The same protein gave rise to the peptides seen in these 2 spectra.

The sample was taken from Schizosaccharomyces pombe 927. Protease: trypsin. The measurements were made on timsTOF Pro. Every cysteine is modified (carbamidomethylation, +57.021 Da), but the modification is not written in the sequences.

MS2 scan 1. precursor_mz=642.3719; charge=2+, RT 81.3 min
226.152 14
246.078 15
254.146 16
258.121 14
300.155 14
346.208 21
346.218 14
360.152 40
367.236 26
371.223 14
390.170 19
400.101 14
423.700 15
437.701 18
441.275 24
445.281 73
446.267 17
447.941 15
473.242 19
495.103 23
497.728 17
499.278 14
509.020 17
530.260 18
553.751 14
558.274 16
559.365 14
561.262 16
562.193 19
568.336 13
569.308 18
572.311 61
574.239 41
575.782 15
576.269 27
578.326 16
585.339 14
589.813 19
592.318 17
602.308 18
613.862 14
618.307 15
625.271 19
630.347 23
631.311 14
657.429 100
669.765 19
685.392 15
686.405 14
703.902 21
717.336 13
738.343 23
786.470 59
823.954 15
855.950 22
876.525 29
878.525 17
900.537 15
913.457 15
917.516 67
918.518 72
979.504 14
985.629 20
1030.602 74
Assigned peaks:
346.208 → y3
445.281 → y4
657.429 → y6
786.470 → y7
917.516 → y8
1030.602 → y9
613.862 → y11++
254.146 → b3
367.236 → b4
226.152 → a3
473.242 → internal-VLME
918.518 → y8 iso1
First choice: GPVLMEVLVAQK, probability 99%

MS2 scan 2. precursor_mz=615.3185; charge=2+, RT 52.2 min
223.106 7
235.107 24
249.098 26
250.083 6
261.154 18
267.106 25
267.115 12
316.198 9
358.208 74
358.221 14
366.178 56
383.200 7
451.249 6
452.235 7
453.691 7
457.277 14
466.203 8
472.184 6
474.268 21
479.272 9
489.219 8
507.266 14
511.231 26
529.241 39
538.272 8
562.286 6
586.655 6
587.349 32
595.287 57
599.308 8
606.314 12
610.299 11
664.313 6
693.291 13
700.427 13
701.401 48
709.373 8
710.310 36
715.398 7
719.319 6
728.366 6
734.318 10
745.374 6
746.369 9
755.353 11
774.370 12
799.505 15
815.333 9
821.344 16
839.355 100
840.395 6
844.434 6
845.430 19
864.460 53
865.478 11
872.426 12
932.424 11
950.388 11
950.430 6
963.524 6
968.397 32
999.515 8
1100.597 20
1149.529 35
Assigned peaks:
261.154 → y3
358.208 → y4
457.277 → y5
701.401 → y7
864.460 → y8
963.524 → y9
1100.597 → y10
267.106 → b2
366.178 → b3
529.241 → b4
872.426 → b7
249.098 → b2-H2O
511.231 → b4-H2O
755.353 → b6-H2O
844.434 → a7
606.314 → precursor-H2O++
First choice: EHVYPFVPGGK, probability 99%

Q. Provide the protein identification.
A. Acetolactate synthase, mitochondrial (ilv1, P36620).

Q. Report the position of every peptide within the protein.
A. GPVLMEVLVAQK (635-646), EHVYPFVPGGK (647-657).

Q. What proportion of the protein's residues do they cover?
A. 23 of 669 residues, which is 3%.